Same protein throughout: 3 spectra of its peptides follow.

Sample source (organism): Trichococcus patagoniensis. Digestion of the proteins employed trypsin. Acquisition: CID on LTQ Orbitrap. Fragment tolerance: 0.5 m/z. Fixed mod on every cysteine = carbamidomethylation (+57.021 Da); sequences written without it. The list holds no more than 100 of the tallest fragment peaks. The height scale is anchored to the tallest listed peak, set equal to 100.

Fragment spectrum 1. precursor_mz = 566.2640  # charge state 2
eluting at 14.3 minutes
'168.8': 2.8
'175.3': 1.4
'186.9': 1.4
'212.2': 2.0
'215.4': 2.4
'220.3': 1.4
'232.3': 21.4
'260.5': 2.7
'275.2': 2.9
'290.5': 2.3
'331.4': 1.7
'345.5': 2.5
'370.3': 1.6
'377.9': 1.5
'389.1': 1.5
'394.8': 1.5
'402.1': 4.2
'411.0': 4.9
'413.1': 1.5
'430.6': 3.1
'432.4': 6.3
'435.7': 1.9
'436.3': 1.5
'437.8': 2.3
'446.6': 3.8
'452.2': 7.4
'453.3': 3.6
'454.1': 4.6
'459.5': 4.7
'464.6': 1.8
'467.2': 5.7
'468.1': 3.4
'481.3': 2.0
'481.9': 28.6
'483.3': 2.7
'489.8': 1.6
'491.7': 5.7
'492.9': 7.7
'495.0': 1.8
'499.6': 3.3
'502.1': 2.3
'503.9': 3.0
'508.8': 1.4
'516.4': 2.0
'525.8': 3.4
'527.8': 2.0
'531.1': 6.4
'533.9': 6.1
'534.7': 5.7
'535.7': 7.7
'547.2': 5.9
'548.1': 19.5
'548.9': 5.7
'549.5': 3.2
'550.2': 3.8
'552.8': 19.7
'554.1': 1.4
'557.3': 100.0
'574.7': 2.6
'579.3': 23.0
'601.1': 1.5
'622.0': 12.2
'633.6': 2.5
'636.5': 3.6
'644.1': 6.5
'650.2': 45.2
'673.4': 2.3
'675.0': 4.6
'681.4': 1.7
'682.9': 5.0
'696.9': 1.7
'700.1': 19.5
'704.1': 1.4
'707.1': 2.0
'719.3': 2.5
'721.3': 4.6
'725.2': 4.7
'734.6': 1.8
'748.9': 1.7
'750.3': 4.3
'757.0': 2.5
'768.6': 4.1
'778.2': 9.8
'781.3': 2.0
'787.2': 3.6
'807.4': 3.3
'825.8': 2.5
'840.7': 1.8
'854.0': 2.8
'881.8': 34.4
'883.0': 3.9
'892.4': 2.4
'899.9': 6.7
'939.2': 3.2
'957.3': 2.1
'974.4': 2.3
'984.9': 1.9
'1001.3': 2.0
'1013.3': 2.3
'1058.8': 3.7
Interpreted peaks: 232.3 = y2, 579.3 = y5, 650.2 = y6, 721.3 = y7, 778.2 = y8, 411.0 = b4, 481.9 = b5, 552.8 = b6, 700.1 = b7, 787.2 = b8, 957.3 = b10, 939.2 = b10-H2O, 557.3 = precursor-H2O++
Sequence: [Gln->pyro-Glu]-QQNGAAM[Oxidation]SLGR [99%]

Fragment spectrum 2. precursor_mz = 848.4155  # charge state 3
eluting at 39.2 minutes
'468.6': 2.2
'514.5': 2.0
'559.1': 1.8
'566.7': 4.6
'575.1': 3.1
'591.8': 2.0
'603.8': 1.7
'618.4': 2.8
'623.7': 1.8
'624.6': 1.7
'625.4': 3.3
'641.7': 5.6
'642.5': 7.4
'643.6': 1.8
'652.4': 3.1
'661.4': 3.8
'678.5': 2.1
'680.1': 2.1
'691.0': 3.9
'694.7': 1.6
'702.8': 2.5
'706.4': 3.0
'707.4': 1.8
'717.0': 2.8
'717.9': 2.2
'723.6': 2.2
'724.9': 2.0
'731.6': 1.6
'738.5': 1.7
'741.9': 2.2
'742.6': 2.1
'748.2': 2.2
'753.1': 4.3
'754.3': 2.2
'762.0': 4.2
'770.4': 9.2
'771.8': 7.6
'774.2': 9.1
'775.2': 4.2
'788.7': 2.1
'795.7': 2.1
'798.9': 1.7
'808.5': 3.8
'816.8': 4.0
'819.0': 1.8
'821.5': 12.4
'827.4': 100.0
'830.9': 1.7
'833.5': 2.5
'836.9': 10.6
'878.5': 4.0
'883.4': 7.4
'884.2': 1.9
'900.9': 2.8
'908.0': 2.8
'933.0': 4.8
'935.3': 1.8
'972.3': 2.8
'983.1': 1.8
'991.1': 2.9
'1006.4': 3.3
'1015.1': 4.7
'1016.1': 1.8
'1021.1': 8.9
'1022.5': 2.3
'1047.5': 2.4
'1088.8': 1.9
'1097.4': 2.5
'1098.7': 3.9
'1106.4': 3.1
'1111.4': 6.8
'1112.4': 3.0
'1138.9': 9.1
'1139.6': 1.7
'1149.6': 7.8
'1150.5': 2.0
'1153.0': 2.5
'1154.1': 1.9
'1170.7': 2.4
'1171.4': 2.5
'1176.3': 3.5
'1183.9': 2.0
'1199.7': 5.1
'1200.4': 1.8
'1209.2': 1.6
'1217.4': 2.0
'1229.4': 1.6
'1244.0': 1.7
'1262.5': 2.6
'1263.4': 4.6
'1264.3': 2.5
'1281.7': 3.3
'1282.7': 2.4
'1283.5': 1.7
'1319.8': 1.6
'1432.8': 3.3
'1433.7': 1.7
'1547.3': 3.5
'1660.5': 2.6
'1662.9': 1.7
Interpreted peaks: 770.4 = y6, 883.4 = y7, 1281.7 = y11, 762.0 = y13++, 933.0 = y16++, 1021.1 = b9, 1262.5 = b11, 1432.8 = b13, 717.0 = b13++, 774.2 = b14++, 1170.7 = b20++, 1282.7 = y11 iso1, 1433.7 = b13 iso1
Sequence: YGNNDDRADQIGIDLLKQYM[Oxidation]GK [99%]

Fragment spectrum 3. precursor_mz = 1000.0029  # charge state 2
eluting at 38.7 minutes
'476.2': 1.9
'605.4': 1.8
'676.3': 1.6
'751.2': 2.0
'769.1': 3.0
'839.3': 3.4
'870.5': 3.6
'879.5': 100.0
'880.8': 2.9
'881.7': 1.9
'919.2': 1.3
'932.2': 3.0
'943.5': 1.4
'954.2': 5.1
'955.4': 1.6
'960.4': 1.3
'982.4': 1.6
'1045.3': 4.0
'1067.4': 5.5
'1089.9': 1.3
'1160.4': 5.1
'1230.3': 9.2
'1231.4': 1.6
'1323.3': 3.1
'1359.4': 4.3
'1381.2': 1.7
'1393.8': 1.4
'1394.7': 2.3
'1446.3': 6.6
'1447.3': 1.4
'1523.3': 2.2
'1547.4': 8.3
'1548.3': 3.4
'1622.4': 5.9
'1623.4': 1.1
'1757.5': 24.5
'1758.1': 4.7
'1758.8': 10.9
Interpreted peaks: 839.3 = y7, 954.2 = y8, 1067.4 = y9, 1230.3 = y10, 1359.4 = y11, 1446.3 = y12, 1547.4 = y13, 1757.5 = y15, 879.5 = y15++, 769.1 = b7, 932.2 = b8, 1045.3 = b9, 1160.4 = b10, 1323.3 = b11, 1394.7 = b12, 1523.3 = b13, 1622.4 = b14, 751.2 = b7-H2O, 1231.4 = y10 iso1, 1447.3 = y12 iso1, 1548.3 = y13 iso1, 1623.4 = b14 iso1
Sequence: LQPITSEYLDYAEVTEK [99%]

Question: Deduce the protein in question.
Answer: Formate acetyltransferase (C8U37_10827, A0A2T5IKY9).

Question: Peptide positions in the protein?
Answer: QQNGAAMSLGR (257-267), LQPITSEYLDYAEVTEK (450-466), YGNNDDRADQIGIDLLKQYMGK (554-575).

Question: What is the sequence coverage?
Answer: In residues: 50 of 742, or 7%.